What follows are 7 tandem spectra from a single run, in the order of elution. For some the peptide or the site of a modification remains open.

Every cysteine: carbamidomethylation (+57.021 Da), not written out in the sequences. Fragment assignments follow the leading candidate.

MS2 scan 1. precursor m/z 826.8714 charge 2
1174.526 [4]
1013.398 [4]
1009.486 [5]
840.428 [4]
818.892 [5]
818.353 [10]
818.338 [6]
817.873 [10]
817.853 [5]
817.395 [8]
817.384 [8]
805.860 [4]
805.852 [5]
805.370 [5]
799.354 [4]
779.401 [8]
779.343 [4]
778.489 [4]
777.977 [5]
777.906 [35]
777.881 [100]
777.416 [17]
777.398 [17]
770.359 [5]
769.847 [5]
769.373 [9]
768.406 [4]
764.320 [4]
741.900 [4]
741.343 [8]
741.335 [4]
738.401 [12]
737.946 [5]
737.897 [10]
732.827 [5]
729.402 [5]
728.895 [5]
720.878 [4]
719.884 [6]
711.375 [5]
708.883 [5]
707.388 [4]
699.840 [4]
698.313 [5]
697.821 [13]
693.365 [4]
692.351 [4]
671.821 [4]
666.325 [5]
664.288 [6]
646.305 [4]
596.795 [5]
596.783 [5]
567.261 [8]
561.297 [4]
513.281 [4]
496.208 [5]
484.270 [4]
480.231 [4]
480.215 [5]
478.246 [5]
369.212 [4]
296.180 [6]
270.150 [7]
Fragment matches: y5+ 513.281, y7+ +PT 711.375, b3+ +RRS(ph) 480.215, b5+ +PS 664.288, y7-H2O+ 693.365, y13-H3PO4++ 699.840, b2-NH3+ 296.180, precursor-H3PO4++ 777.881, precursor-H2O++ 817.873, precursor-NH3++ 818.353
ID: RRS(ph)PSPT(ph)PTPGPSR (40%); RRSPS(ph)PT(ph)PTPGPSR (30%); RRS(ph)PSPTPT(ph)PGPSR (5%)
These differ only in where the modification sits.
Measured neutral mass: 1651.728 Da

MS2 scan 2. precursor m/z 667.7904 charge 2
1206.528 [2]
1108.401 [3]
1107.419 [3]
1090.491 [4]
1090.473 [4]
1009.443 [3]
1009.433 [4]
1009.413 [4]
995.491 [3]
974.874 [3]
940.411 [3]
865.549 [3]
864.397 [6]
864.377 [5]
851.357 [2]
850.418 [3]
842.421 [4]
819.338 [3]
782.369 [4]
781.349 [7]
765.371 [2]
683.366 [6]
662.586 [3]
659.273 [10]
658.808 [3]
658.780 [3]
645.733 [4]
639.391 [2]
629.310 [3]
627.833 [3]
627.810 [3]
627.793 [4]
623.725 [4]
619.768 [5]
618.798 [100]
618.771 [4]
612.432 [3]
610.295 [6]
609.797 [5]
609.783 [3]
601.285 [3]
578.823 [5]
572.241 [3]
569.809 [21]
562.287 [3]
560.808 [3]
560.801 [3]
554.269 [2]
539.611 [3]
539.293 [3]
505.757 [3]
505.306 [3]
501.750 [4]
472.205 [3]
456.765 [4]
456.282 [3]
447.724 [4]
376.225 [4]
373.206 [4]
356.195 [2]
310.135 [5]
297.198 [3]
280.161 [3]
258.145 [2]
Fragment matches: y3+ +PEK 373.206, y8+ 940.411, y9+ +S(ph) 1107.419, b7+ 781.349, y2-H2O+ 258.145, y8-H3PO4+ 842.421, y9-H3PO4+ 1009.433, b7-H3PO4+ 683.366, b8-H3PO4+ 864.377, b10-H3PO4+ 1090.473, precursor-H3PO4++ 618.798, precursor-H2O++ 658.780, precursor-NH3++ 659.273
ID: KVS(ph)GTLDT(ph)PEK (98%)
Mods: phosphorylation on S3 and phosphorylation on T8
Formula: C50H89N13O25P2
Mass error: +7.1 ppm
Protein: MKI67 FHA domain-interacting nucleolar phosphoprotein (NIFK, Q9BYG3)
Measured neutral mass: 1333.566 Da
Stretches of unproven order: K1-V2, G4-D7, P9-K11

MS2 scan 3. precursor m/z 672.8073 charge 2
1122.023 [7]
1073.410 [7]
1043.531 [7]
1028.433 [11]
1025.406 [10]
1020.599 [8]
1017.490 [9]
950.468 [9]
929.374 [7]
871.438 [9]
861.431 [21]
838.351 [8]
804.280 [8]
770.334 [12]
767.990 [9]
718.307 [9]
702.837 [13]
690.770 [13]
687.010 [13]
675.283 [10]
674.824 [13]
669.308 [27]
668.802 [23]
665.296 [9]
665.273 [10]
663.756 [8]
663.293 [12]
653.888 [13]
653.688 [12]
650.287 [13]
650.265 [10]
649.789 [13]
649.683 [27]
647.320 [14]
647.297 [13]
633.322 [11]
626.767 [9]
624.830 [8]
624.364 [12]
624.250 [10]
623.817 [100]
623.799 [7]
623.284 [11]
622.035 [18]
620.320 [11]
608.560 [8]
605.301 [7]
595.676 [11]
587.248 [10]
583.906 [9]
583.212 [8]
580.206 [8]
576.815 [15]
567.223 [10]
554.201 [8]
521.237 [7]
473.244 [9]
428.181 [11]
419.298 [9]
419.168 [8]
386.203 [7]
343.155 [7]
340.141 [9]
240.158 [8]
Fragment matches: y7+ 861.431, y8+ +S(ph) 1028.433, b9++ 521.237, y9-H3PO4+ 1017.490, b4-H3PO4+ 386.203, b5-H3PO4+ 473.244, precursor-H3PO4++ 623.817
ID: TKSS(ph)SEEVLER (90%); TKS(ph)SSEEVLER (5%)
These differ only in where the modification sits.
Mods: phosphorylation on S4
Formula: C51H90N15O25P
Mass error: +2.3 ppm
Protein: Sodium/hydrogen exchanger 7 (SLC9A7, Q96T83)
Measured neutral mass: 1343.600 Da
Stretches of unproven order: T1-S3, S5-L9, E10-R11

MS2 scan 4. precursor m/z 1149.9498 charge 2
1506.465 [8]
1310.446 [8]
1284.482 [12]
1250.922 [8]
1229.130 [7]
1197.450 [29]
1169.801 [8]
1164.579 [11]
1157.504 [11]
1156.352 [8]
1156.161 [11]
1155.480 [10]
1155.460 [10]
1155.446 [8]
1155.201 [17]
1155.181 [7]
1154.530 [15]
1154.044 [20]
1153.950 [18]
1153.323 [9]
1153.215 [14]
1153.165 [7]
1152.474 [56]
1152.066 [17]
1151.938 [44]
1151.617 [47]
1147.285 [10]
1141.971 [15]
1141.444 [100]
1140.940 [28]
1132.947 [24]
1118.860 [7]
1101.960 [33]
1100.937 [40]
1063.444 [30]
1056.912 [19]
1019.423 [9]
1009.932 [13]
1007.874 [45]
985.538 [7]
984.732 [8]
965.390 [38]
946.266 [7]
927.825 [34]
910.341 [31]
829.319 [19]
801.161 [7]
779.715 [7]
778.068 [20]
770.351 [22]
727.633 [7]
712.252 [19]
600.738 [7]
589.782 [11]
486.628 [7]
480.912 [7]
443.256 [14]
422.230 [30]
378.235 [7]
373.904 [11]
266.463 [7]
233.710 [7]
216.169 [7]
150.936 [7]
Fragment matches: y4+ 422.230, y8+ 910.341, y11+ +GTE 1197.450, y12+ +S 1284.482, y19++ 1056.912, precursor-H2O++ 1140.940, precursor-NH3++ 1141.444
ID: VSTHSQEMDSGTEY(ph)GMGSSTK (90%)
Mods: phosphorylation on Y14
Formula: C88H140N25O41PS2
Mass error: +1.4 ppm
Protein: TRAF2 and NCK-interacting protein kinase (TNIK, Q9UKE5)
Measured neutral mass: 2297.885 Da
Stretches of unproven order: V1-S2, T3-D9, G11-E13, Y14-G17, S18-K21

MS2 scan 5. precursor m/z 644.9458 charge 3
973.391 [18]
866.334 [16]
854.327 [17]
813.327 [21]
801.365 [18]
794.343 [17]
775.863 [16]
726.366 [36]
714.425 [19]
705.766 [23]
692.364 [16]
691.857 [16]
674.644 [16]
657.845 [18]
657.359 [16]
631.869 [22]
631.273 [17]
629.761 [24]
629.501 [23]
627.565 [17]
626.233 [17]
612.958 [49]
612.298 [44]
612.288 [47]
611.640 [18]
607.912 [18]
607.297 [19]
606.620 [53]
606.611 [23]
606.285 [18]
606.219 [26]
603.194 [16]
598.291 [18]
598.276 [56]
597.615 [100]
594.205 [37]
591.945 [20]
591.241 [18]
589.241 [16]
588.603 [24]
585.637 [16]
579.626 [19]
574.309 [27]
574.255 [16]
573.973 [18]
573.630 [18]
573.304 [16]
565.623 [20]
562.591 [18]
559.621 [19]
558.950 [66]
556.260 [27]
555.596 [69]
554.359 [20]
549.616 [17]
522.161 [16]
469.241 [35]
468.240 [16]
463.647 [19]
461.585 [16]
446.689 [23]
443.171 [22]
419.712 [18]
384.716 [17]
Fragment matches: y5+ 573.304, y7++ +HQ 419.712, y8++ +P 468.240, y12++ 657.359, y15+++ +PSS(ph) 555.596, y13-H3PO4++ 691.857, y14-NH3++ 775.863, b5-H3PO4+ 522.161, precursor-H3PO4+++ 612.288, y13-H3PO4++ isotope 692.364
ID: TS(ph)PSS(ph)PAPLPHQEATPR (65%); TSPS(ph)S(ph)PAPLPHQEATPR (10%); T(ph)SPSS(ph)PAPLPHQEATPR (5%); TS(ph)PS(ph)SPAPLPHQEATPR (5%)
These differ only in where the modification sits.
Protein: Anion exchange protein 2 (SLC4A2, P04920)
Measured neutral mass: 1931.816 Da

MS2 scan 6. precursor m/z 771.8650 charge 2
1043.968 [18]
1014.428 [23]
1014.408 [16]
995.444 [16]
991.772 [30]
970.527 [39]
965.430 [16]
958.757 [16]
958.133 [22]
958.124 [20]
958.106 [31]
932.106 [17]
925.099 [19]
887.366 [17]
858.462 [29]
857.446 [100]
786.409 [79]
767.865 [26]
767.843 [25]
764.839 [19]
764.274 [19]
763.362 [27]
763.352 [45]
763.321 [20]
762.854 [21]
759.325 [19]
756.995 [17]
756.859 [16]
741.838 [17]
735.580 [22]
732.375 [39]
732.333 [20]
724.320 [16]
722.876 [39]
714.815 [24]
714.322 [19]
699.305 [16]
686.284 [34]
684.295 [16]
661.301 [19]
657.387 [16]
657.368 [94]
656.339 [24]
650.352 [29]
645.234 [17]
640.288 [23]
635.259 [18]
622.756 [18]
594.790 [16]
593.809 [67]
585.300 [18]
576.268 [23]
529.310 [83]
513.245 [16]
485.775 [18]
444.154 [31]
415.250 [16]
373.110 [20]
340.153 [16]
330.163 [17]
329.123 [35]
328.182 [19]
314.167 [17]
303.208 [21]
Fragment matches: y2+ +RK 303.208, y4+ +PE 529.310, y5+ +Q 657.368, y6+ +E 786.409, y7+ +A 857.446, y8+ +L 970.527, y8++ 485.775, y10++ +SE 593.809, y11++ +L 650.352, b3+ +Y(ph)LS 444.154, b5+ +EL 686.284, b8+ +AEQ 1014.428, y10-NH3++ 585.300, a2+ 329.123, precursor-H3PO4++ 722.876, precursor-H2O++ 762.854, precursor-NH3++ 763.352, precursor-H2O++ isotope 763.362
ID: Y(ph)LSELAEQPERK (98%)
Mods: phosphorylation on Y1
Formula: C64H104N17O25P
Mass error: +1.8 ppm
Protein: Histone acetyltransferase KAT8 (KAT8, Q9H7Z6)
Measured neutral mass: 1541.715 Da
Stretches of unproven order: P9-E10, R11-K12

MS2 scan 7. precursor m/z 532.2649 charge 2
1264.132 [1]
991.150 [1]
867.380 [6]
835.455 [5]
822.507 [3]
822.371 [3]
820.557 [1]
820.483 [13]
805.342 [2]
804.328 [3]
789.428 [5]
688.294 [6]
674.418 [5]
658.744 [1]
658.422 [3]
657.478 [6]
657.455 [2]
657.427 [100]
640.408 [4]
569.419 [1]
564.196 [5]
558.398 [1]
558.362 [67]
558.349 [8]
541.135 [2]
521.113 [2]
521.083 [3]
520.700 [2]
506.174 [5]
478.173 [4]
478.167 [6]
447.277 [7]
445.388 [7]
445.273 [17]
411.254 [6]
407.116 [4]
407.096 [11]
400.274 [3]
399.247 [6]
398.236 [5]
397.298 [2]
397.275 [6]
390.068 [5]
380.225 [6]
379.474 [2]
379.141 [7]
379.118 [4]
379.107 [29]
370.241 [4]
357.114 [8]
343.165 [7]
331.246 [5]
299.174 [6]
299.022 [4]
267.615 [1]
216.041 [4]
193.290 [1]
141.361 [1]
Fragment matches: y4+ 445.273, y5+ +L 558.362, y6+ +V 657.427, y7+ +Y 820.483, b2+ +Y(ph)Y 407.096, b3+ +V 506.174, b6+ +LNA 804.328, y6-NH3+ 640.408, a1+ 216.041, a2+ 379.107, a3+ 478.173, internal VLNA 398.236
ID: Y(ph)YVLNALK (99%)
Mods: phosphorylation on Y1
Formula: C48H75N10O15P
Mass error: +0.1 ppm
Protein: Pre-mRNA-processing-splicing factor 8 (PRPF8, Q6P2Q9)
Measured neutral mass: 1062.515 Da
Stretches of unproven order: N5-A6, L7-K8

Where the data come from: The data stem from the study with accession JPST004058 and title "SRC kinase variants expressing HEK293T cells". The sample under study is from Homo sapiens. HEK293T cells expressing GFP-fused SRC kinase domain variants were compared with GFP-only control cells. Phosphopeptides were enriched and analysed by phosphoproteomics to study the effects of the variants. Experimental condition: strain: HEK293T; material: cell lysate; extract: TiO2 phosphopeptide enrichment. The digest was prepared with trypsin.